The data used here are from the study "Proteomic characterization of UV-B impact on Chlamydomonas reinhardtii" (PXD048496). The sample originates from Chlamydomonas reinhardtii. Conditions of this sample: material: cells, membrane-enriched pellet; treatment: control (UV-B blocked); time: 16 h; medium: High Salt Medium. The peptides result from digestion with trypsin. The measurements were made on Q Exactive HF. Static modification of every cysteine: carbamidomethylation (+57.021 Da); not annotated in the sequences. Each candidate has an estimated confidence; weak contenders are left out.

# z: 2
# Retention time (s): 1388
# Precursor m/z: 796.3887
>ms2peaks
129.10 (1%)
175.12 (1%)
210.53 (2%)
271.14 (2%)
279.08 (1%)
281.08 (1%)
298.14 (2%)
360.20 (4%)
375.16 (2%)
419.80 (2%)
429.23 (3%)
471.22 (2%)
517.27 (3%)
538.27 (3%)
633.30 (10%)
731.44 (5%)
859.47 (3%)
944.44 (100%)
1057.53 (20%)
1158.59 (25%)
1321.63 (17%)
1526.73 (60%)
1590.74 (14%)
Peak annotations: 175.12 is y1 +R, 360.20 is y3 +AN, 633.30 is y6 +SAD, 944.44 is y9 +PVD, 1057.53 is y10 +L, 1158.59 is y11 +T, 1321.63 is y12 +Y, 271.14 is b3 +AAQ
Putative IDs:
#1 AAQYTLPVDSADANR - firm, 99%
Error: -0.6 ppm
Bonds covered: 7 of 14
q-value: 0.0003
Protein match: Transmembrane protein 115 (CHLRE_17g706850v5, A8IRB6)
Location: 251-265
Taxon: Chlamydomonas reinhardtii
Neutral mass: 1590.763 Da